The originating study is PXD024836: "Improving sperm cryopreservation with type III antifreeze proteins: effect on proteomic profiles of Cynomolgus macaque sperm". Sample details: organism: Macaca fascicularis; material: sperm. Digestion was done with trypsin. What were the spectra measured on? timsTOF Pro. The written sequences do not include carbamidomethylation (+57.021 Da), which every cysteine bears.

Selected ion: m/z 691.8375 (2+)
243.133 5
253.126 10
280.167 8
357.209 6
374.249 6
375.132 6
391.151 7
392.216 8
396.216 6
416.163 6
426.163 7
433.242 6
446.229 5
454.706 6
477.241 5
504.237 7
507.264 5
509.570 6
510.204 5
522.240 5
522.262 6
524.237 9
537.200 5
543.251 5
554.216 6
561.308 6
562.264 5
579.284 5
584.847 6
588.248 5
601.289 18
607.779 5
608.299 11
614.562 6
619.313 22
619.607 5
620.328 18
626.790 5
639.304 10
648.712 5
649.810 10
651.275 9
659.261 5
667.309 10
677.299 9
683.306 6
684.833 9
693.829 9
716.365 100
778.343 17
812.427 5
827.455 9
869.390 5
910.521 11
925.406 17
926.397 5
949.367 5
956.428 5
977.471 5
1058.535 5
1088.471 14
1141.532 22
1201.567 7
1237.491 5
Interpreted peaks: 253.126 = y(2) +PH; 522.262 = y(5) +PAT; 619.313 = y(6) +P; 716.365 = y(7) +P; 1141.532 = y(10) +FDY; 504.237 = b(4); 667.309 = b(5) +Y; 562.264 = y(10)-H2O(2+); 626.790 = y(11)-NH3(2+); 639.304 = a(5); 426.163 = int FDY; 554.216 = int QFDY
Proposed sequence: LQFDYPPPATPH
Est. probability: 0.99
Competing matches: none in contention
Modified residues: none
Bond coverage: 6 of 11
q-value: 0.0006
Peptide ends: one end was not made by the enzyme